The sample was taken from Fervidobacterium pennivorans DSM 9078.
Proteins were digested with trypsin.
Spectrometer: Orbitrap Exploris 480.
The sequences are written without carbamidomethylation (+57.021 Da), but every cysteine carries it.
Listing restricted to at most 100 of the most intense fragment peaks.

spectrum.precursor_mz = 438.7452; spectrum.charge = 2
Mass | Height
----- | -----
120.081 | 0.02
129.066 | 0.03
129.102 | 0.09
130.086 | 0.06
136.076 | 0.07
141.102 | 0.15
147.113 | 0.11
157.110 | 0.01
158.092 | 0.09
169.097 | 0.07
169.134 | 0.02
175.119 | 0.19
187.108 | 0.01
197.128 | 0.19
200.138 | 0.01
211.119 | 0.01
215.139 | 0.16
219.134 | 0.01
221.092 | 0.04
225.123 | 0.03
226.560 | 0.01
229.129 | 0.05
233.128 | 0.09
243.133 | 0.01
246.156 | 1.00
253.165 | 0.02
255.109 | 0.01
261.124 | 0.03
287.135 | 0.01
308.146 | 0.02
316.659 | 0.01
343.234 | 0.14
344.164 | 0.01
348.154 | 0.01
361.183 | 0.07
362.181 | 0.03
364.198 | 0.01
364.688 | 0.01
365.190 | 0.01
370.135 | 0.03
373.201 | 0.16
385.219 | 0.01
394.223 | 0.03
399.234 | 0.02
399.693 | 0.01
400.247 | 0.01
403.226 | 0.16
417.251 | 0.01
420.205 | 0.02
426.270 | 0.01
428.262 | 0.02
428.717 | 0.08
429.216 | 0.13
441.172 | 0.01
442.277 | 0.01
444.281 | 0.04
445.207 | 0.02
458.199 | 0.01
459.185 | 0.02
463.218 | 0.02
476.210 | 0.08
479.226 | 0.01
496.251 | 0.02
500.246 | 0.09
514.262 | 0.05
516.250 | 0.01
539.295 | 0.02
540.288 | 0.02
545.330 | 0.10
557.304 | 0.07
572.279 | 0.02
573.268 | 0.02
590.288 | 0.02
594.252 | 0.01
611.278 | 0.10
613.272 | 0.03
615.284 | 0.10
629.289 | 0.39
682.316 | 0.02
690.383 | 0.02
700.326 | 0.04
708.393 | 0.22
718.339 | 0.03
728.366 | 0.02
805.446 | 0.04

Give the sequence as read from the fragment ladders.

Precursor m/z = 438.7452, charge = 2+, neutral mass = 875.476 Da.

Here is the y series, read from the C-terminus and starting from water plus a proton (19.018):
y1 147.113: +128.095 = K
y3 343.234: +196.121 = a gap that fits P + V (order open)
y4 444.281: +101.047 = T
y5 545.330: +101.049 = T
y6 708.393: +163.063 = Y
y7 805.446: +97.053 = P
Final y -> MH+: 71.04 = A

Together the steps give APYTT<196.121>K, with each open stretch written as its mass.

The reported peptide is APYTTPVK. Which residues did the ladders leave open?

PV accounts for the 196.121 gap (calc. 196.121).
The peptide's calculated mass is 875.475 Da.

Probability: 0.99
Peak annotations:
y6	708.393
y7++	403.226
a2	141.102
y3	343.234
y1	147.113
y5	545.330
y1-H2O	129.102
immonium Y	136.076
b2	169.097
y1-NH3	130.086
y7	805.446
y4	444.281
y7-H2O++	394.223
y6-H2O	690.383
PYTT internal	463.218
b5-H2O	516.250
y4-H2O	426.270